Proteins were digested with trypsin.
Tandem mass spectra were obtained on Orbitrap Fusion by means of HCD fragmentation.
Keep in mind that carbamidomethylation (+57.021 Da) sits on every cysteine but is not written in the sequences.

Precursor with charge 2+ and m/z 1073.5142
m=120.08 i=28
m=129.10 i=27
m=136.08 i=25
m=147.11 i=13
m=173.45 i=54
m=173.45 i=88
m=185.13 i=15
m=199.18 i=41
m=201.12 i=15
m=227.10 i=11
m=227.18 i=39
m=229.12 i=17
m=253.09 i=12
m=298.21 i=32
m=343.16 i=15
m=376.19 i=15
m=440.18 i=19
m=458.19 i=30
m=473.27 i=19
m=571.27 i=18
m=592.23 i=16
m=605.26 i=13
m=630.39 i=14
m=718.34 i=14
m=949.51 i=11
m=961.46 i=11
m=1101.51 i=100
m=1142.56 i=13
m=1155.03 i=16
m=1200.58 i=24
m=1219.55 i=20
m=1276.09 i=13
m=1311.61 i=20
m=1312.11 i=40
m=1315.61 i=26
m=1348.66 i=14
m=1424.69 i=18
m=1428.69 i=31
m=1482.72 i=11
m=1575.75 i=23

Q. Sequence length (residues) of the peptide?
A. Residues: 19.

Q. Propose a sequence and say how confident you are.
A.
- GGDIDLFLDVPYSEDIYSK	99%

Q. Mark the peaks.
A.
120.08 → imm. F
129.10 → y1-H2O
136.08 → imm. Y
147.11 → y1
343.16 → b4
376.19 → int(DLF)
440.18 → b5-H2O
458.19 → b5
571.27 → b6
592.23 → int(PYSED)
718.34 → b7
1101.51 → y9
1200.58 → y10
1315.61 → y11
1428.69 → y12
1575.75 → y13

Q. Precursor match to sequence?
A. The calculated m/z is 1073.5150, so the error is -0.7 ppm.

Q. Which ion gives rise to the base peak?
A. The peak at m/z 1101.51 belongs to y9, i.e. the last 9 residues (PYSEDIYSK), charge 1+.

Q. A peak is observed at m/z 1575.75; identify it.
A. At m/z 1575.75 the ion is y13, which denotes the last 13 residues (FLDVPYSEDIYSK), charge 1+.

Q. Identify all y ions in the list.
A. y1, y9, y10, y11, y12 and y13.